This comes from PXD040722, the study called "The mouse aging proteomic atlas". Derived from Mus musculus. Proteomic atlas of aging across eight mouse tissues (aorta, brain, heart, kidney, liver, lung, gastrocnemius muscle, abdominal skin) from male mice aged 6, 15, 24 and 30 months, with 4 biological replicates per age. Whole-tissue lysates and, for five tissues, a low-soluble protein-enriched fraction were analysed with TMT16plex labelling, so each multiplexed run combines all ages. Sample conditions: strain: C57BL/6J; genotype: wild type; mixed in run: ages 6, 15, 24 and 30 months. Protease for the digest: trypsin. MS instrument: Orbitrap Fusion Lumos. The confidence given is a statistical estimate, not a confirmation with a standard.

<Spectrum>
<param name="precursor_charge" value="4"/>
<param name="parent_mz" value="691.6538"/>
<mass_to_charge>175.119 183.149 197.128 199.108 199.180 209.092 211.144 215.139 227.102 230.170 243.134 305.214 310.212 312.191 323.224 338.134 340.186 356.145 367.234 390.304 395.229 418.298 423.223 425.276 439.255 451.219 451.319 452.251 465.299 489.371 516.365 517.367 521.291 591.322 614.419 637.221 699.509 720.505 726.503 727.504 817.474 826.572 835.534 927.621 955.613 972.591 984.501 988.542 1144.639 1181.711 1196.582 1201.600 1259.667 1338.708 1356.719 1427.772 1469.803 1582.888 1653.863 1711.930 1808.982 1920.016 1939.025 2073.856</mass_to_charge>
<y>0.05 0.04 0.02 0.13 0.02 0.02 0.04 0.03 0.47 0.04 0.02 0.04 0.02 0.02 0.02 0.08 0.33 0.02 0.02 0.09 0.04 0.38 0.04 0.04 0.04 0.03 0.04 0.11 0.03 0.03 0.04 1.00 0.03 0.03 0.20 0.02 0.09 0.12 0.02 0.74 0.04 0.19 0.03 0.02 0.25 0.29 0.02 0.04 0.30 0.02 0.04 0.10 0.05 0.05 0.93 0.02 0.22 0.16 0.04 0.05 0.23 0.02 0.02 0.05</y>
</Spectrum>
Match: [+304.2071]-IVPIVEPEILPDGDHDLK[+304.2071]R (very strong)
Chemical formula: C113[13C]14H209N27[15N]4O36
Precursor error: +1.2 ppm
Intensity explained: 88%
Backbone bonds with an ion: 16 of 18
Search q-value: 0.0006
Observed mass: 2762.586 Da
Order not shown by the fragments: G13-D14, L17-K18
Peaks accounted for:
| m/z | ion |
|---|---|
| 175.119 | y1+ |
| 183.149 | int. PI-CO |
| 197.128 | int. VP |
| 199.108 | int. EP-CO |
| 209.092 | int. EP-H2O |
| 211.144 | int. PI |
| 215.139 | int. EI-CO |
| 227.102 | int. EP |
| 243.134 | int. EI |
| 305.214 | intact tag |
| 310.212 | int. VPI |
| 338.134 | int. EPE-H2O |
| 340.186 | int. PEI |
| 356.145 | int. EPE |
| 390.304 | a1+ |
| 418.298 | b1+ |
| 439.255 | int. PIVE |
| 489.371 | a2+ |
| 517.367 | b2+ |
| 614.419 | b3+ |
| 637.221 | int. PDGDHD |
| 699.509 | a4+ |
| 720.505 | y3+ |
| 727.504 | b4+ |
| 826.572 | b5+ |
| 835.534 | y4+ |
| 927.621 | a6+ |
| 955.613 | b6+ |
| 972.591 | y5+ |
| 1144.639 | y7+ |
| 1181.711 | b8+ |
| 1259.667 | y8+ |
| 1338.708 | y9-H2O+ |
| 1356.719 | y9+ |
| 1469.803 | y10+ |
| 1582.888 | y11+ |
| 1711.930 | y12+ |
| 1808.982 | y13+ |
| 1920.016 | y14-H2O+ |